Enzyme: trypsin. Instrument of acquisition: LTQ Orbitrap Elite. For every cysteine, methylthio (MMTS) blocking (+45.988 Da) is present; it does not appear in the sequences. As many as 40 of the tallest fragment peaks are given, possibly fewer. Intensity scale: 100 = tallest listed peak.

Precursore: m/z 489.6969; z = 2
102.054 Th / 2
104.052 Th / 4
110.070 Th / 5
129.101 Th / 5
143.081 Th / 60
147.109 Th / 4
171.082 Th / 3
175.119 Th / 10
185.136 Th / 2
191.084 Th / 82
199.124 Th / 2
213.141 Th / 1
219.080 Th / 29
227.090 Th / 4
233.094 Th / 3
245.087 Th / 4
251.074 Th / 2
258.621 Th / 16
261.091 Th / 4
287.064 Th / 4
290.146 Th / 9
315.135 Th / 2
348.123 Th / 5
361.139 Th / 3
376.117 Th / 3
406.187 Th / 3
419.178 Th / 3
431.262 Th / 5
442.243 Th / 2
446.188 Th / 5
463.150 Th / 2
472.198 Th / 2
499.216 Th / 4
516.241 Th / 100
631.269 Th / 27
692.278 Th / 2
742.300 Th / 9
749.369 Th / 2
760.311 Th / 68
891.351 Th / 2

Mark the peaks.
175.119: y1 +R
290.146: y2 +D
516.241: y4 +PE
258.621: y4 2+
631.269: y5 +D
760.311: y6 +E
891.351: y7 +M
219.080: b2 +SM
348.123: b3 +E
463.150: b4 +D
499.216: y4-NH3
742.300: y6-H2O
191.084: a2
233.094: internal ME-CO
261.091: internal ME
376.117: internal MED
102.054: imm E
104.052: imm M

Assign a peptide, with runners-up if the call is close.
SMEDPEDR
Certainty: secure
Next best: nothing close